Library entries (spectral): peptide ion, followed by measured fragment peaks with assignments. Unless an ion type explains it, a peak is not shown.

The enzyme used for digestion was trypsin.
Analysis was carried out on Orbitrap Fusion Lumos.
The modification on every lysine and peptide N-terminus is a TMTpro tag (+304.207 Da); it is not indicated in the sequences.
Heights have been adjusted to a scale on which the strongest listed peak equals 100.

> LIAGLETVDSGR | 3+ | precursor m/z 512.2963
158.092/9% "y1-NH3"
175.119/20% "y1"
232.140/5% "y2"
302.146/6% "y3-NH3"
305.213/8% "whole tag"
319.171/55% "y3"
382.182/7% "y7²⁺"
390.303/13% "a1"
418.298/55% "b1"
434.198/45% "y4"
531.382/48% "b2"
533.267/32% "y5"
602.418/29% "b3"
634.314/44% "y6"
659.440/100% "b4"
744.530/7% "a5"
745.345/22% "y7-H2O"
763.353/25% "y7"
772.524/18% "b5"
901.570/6% "b6"
Confidence: 0.99

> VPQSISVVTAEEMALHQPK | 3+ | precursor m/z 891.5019
266.124/7% "internal HQ"
305.214/10% "whole tag"
376.286/15% "a1"
404.282/58% "b1"
451.319/10% "y1"
499.302/17% "y6²⁺"
548.372/100% "y2"
629.397/7% "b3"
658.419/9% "y3-H2O"
659.405/15% "y3-NH3"
676.428/11% "y3"
716.428/7% "b4"
813.491/14% "y4"
829.508/12% "b5"
885.827/10% "parent-NH3³⁺"
926.574/7% "y5"
997.605/6% "y6"
1015.617/5% "b7"
1114.683/7% "b8"
1135.110/8% "y18²⁺"
1215.734/4% "b9"
Confidence: 0.99